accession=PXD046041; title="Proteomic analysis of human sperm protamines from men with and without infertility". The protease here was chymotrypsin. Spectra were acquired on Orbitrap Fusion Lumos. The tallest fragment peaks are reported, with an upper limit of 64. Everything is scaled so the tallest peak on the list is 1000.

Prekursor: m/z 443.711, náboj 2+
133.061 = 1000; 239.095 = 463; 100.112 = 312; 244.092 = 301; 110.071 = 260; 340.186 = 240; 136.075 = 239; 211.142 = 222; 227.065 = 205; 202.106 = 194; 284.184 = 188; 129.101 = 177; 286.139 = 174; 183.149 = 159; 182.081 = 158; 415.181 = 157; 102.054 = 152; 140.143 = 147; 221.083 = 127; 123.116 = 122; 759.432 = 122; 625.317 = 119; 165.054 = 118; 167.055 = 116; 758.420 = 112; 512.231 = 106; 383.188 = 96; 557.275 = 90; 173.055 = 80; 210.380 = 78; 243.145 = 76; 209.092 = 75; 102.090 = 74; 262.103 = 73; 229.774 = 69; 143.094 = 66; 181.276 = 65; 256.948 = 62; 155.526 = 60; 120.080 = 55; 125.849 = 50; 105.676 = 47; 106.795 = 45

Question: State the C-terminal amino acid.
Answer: Asparagine, written N.

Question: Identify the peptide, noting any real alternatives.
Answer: IGDEPLEN
Probability correct: 99%

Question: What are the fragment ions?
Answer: 102.05: immonium E, 133.06: y1, 244.09: y2-H2O, 262.10: y2, 286.14: b3, 340.19: EPL internal, 415.18: b4, 512.23: b5, 625.32: b6

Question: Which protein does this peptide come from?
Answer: Pepsin A (PGA, P00791, Sus scrofa), residues 60 to 67.

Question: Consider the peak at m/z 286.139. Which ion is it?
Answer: Identity of m/z 286.139: b3 - the first 3 residues (IGD), charge 1+.

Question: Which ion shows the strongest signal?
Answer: Ion: y1. m/z: 133.061. Corresponds to the last residue (N), charge 1+.

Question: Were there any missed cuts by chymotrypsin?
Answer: 1; cleavage was missed after L6.